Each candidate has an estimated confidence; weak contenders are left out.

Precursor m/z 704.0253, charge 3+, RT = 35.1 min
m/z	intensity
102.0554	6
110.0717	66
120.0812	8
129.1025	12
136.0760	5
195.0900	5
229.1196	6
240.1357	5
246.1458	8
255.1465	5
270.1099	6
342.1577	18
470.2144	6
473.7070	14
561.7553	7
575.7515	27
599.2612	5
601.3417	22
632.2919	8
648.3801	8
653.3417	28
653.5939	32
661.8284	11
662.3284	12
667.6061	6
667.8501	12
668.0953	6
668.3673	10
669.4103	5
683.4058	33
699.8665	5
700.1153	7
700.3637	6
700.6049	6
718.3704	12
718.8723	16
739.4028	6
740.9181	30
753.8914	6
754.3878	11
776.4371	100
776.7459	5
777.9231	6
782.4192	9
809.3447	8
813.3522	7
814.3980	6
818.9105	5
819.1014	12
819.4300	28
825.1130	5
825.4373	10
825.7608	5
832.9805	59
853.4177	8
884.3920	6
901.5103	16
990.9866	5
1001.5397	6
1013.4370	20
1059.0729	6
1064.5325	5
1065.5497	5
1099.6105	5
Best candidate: KGM[Oxidation]KPTADGVASYLAESAANL (0.60)
Identified fragments: 102.0554 -> imm E; 136.0760 -> imm Y; 229.1196 -> y2-17; 246.1458 -> y2; 661.8284 -> b13^2; 662.3284 -> b13^2 M+1; 718.3704 -> b14^2; 718.8723 -> b14^2 M+1; 753.8914 -> b15^2; 754.3878 -> b15^2 M+1; 853.4177 -> b17-17^2
Further peaks fit a co-eluting peptide: FGHQEVDAEHLADALVRQEQGLVPR (4+, m/z 704.37): 342.1577 -> b3; 470.2144 -> b4; 599.2612 -> b5; 813.3522 -> b7; 884.3920 -> b8; 1013.4370 -> b9

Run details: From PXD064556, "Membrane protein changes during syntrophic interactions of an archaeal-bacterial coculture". Species listed for the study: Nitratidesulfovibrio vulgaris str. Hildenborough and Methanococcus maripaludis S2. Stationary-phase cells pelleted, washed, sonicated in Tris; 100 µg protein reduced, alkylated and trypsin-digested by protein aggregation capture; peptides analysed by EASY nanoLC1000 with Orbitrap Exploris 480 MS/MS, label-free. Sample details: material: whole cells; medium: CCMA medium, anaerobic, 37 °C; time: stationary phase. The proteins had been digested by trypsin. Data were collected with HCD fragmentation on Orbitrap Exploris 480.